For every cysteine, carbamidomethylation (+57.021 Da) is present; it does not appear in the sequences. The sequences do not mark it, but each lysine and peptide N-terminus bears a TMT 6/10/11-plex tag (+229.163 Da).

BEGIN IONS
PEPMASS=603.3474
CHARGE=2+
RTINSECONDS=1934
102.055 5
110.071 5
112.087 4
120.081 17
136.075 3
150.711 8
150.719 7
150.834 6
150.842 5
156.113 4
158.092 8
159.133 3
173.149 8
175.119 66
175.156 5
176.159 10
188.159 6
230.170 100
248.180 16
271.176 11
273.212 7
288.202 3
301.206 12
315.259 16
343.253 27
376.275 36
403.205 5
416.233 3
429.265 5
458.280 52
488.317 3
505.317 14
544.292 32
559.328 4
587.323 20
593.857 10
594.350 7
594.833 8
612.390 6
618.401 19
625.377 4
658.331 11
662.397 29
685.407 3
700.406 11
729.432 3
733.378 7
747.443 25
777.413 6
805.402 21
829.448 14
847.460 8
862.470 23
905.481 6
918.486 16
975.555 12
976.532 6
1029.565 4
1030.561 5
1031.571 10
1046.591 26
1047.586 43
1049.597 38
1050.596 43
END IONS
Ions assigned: imm(R-NH3) at 112.087, imm(F) at 120.081, y1-NH3 at 158.092, y1 at 175.119, cleaved tag at 230.170, y2-NH3 at 271.176, a1 at 273.212, y2 at 288.202, b1 at 301.206, b2 at 429.265, b3 at 544.292, p-NH3++ at 594.833, b4 at 658.331, y5 at 662.397, a5 at 777.413, b5 at 805.402, y7 at 905.481, b6 at 918.486, b7 at 1031.571
Sequences that fit:
  AQDNFLLR - 99%
Molecular formula: C51[13C]4H89N14[15N]O15
Monoisotopic mass: 1204.6767 Da
Share of listed intensity explained: 39%
Taxon: Oceanidesulfovibrio marinus
Residues whose order the peaks leave open: none

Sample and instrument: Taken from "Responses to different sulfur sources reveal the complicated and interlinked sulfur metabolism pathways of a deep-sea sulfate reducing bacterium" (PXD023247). The sample analysed here came from Oceanidesulfovibrio marinus. Conditions of this sample: run type: fraction series; strain: CS1; material: cells. The protease here was trypsin. Acquired on Q Exactive Plus with HCD.